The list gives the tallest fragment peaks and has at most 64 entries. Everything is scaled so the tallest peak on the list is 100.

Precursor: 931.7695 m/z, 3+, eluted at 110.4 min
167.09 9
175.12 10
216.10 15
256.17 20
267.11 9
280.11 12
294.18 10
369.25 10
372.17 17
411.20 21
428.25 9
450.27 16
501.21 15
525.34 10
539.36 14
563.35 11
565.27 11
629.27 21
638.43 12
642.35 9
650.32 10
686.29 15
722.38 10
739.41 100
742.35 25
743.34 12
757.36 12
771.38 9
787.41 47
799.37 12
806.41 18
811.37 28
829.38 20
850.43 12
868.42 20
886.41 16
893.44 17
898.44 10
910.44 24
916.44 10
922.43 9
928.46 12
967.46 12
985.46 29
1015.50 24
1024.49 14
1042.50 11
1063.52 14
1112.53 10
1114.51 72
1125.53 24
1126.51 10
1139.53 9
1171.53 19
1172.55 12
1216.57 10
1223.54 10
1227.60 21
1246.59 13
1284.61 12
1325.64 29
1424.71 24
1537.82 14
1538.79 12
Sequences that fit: unidentified
Precursor neutral mass: 2792.287 Da

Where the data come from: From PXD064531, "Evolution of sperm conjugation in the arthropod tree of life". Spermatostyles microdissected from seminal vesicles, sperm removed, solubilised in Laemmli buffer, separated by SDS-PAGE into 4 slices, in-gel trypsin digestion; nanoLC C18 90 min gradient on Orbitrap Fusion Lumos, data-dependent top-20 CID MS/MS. Sample conditions: organism: Cuerna striata; material: spermatostyles (pooled from several males); extract: SDS-PAGE gel slice, in-gel tryptic digest; fraction: gel slice 3. The proteins had been digested by trypsin. Spectra from Orbitrap Fusion Lumos.